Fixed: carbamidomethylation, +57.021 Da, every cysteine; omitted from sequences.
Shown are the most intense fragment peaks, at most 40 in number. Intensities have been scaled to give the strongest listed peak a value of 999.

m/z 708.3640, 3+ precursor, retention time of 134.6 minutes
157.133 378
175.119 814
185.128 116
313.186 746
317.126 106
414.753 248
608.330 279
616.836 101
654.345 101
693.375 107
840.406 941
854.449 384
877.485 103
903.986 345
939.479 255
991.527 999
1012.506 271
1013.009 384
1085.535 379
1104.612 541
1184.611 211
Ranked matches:
  VGCVIVRDGEVVGEGWHVR [0.90]
Mods: only the fixed ones
Elemental formula: C92H147N29O27S
Monoisotopic mass: 2122.0742 Da
Mass error: -1.9 ppm
Share of listed intensity explained: 54%
Backbone bonds with an ion: 8 of 18
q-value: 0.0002
From protein: Riboflavin biosynthesis protein RibD (ribD, Q88QH9)
Position in protein: 35-53
Ion assignments:
y1	175.12
b3	317.13
y5	654.35
y7	840.41
y15^2	854.45
y16^2	903.99
y8	939.48
y18^2	1012.51
y18^2 iso1	1013.01
b10	1085.54
b11	1184.61

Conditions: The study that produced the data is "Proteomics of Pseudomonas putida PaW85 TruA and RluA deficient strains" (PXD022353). Organism of origin: Pseudomonas putida KT2440. The sample: strain: PaW85 (KT2440 isogenic); material: whole cells; genotype: rluA deletion; medium: M9 glucose + casamino acids; time: mid-log phase. The proteins had been digested by trypsin. Data were collected on LTQ Orbitrap XL.